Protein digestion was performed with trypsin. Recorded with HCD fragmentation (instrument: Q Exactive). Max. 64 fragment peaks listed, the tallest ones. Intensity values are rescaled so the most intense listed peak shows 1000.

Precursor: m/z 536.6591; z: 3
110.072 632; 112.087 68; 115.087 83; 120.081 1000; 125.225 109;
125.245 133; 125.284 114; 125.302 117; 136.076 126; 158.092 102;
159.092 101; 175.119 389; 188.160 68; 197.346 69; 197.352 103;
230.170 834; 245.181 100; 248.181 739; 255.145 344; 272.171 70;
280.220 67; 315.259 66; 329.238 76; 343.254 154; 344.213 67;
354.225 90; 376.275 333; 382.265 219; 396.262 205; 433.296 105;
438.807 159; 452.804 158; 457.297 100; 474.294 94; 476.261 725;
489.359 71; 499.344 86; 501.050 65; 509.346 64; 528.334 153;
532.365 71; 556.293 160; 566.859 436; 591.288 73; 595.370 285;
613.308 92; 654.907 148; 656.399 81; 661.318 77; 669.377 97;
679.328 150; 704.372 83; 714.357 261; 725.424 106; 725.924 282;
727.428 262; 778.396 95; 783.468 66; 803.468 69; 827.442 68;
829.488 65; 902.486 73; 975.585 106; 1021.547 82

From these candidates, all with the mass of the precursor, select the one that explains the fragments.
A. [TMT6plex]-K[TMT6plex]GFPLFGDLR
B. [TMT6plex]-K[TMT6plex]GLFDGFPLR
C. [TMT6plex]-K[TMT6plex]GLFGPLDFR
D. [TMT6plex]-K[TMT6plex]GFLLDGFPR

D
Matched b and y ions: 3 for A, 4 for B, 4 for C and 11 for D.

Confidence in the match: 0.99
What each peak is:
* 112.087 = imm(R-NH3)
* 120.081 = imm(F)
* 158.092 = y1-NH3
* 175.119 = y1
* 230.170 = intact tag
* 255.145 = y2-NH3
* 272.171 = y2
* 396.262 = b3 2+
* 452.804 = b4 2+
* 476.261 = y4
* 509.346 = b5 2+
* 566.859 = b6 2+
* 591.288 = y5
* 595.370 = b7 2+
* 704.372 = y6
* 1021.547 = y9